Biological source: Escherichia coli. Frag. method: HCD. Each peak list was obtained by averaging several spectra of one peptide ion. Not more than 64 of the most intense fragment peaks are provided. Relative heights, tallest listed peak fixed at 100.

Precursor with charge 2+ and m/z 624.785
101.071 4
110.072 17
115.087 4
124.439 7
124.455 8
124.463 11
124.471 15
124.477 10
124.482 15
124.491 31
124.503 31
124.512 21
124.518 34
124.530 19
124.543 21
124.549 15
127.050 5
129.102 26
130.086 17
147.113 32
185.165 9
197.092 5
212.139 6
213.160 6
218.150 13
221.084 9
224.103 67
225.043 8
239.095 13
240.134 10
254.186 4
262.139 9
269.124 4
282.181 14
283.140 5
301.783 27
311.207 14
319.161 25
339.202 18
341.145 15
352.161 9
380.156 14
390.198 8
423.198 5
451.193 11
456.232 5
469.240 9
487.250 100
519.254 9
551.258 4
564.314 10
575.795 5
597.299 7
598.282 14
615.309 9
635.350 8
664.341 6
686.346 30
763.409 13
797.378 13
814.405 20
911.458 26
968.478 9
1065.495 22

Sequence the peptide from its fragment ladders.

The neutral mass of the precursor (m/z 624.785, 2+) is 1247.555 Da.

y ladder, starting at 19.018 for water plus a proton, read from the C-terminus:
y1 147.113: +128.095 = K
y2 262.139: +115.026 = D
y3 319.161: +57.022 = G
y4 390.198: +71.037 = A
y5 487.250: +97.052 = P
y6 615.309: +128.059 = Q
y7 686.346: +71.037 = A
y8 814.405: +128.059 = Q
y9 911.458: +97.053 = P
y10 968.478: +57.020 = G
How far from the last y ion to MH+? 280.08 = an open gap

So far the sequence reads [gap 280.08]GPQAQPAGDK, with masses in place of the unread parts.

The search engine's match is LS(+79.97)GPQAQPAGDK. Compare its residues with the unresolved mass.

280.08 = LS(+79.97) (calculated 280.082)
Its calculated mass is 1247.555 Da, and the precursor gives 1247.555.

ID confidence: 99%
Peak identities: 101.07 immonium Q, 129.10 y1-H2O+, 130.09 y1-NH3+, 147.11 y1+, 240.13 b3-H3PO4+, 262.14 y2+, 283.14 int(GPQ), 319.16 y3+, 341.15 int(PAGD), 390.20 y4+, 456.23 y9++, 469.24 y5-H2O+, 487.25 y5+, 519.25 y11-H3PO4++, 575.80 prec-H3PO4++, 597.30 y6-H2O+, 598.28 y6-NH3+, 615.31 y6+, 664.34 b7-H3PO4+, 686.35 y7+, 797.38 y8-NH3+, 814.41 y8+, 911.46 y9+, 968.48 y10+